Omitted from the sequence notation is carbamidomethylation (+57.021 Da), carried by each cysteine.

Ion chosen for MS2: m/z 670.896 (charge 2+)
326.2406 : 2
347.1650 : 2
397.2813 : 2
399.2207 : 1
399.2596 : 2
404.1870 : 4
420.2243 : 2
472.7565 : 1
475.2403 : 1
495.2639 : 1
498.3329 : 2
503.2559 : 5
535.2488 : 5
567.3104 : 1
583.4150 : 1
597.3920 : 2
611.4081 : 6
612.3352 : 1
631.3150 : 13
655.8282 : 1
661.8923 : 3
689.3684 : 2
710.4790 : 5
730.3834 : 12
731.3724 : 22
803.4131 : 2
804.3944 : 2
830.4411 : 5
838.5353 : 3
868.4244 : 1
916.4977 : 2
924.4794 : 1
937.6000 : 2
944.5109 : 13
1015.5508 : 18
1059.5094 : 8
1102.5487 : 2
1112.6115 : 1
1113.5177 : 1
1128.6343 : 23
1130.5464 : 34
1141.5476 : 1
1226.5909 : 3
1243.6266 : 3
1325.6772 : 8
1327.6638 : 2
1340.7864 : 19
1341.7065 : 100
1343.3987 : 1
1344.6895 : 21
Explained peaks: 347.1650 = y3+ +DGR, 404.1870 = y4+ +G, 503.2559 = y5+ +V, 631.3150 = y6+ +Q, 730.3834 = y7+ +V, 944.5109 = y8+ +K[hydroxyisobutyryl], 472.7565 = y8++, 1015.5508 = y9+ +A, 1128.6343 = y10+ +I, 326.2406 = b3+ +LVI, 397.2813 = b4+ +A, 611.4081 = b5+ +K[hydroxyisobutyryl], 710.4790 = b6+ +V, 838.5353 = b7+ +Q, 937.6000 = b8+ +V, 583.4150 = a5+, 661.8923 = prec-H2O++, 1340.7864 = prec+, 399.2596 = int. IAK[hydroxyisobutyryl]
Putative peptide: LVIAK[hydroxyisobutyryl]VQVGDGR
Estimated confidence: fairly high
Not ruled out: none found
Modifications: hydroxyisobutyrylation on K5
Calculated monoisotopic mass: 1339.7823 Da
Matched intensity: 36%
Cleavages seen: 8 of 11
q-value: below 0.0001
Taxon: Mus musculus
Observed mass: 1339.777 Da

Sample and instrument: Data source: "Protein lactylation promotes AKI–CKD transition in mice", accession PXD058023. The sample was prepared from Mus musculus. The sample: material: kidney. Digestion was done with trypsin. Recorded on timsTOF Pro. Processing: isotope clusters collapsed and converted to charge 1; other peaks left as measured.